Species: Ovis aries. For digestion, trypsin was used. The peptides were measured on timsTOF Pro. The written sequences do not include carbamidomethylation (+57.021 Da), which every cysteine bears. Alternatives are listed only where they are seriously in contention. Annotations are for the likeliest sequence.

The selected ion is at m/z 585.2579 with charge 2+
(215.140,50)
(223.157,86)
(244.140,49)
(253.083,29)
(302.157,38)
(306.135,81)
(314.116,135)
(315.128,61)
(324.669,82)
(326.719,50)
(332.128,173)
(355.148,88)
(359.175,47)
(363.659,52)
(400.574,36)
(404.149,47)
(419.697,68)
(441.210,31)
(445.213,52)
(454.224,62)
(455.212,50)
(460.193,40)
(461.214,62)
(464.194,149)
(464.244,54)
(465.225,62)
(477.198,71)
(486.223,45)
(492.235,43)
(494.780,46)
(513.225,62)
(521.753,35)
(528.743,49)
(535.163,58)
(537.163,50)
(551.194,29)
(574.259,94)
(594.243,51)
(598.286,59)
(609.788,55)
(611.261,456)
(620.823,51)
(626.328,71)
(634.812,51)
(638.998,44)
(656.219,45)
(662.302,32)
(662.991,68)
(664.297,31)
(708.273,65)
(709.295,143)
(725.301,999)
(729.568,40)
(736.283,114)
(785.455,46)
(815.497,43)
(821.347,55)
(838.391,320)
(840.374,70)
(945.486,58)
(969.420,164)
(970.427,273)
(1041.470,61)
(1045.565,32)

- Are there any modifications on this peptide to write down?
  No, nothing to report.

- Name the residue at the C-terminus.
  Arginine, R.

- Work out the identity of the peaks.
  464.194 = y(3) +CER, 611.261 = y(4) +F, 306.135 = y(4)^2+, 725.301 = y(5) +N, 838.391 = y(6) +L, 419.697 = y(6)^2+, 969.420 = y(7) +M, 332.128 = b(3) +EAM, 445.213 = b(4) +L, 594.243 = y(4)-NH3, 708.273 = y(5)-NH3, 314.116 = b(3)-H2O, 359.175 = int. MLN, 551.194 = int. NFCE

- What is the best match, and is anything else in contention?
  EAMLNFCER
Certainty: 99%
Other possibilities: none in contention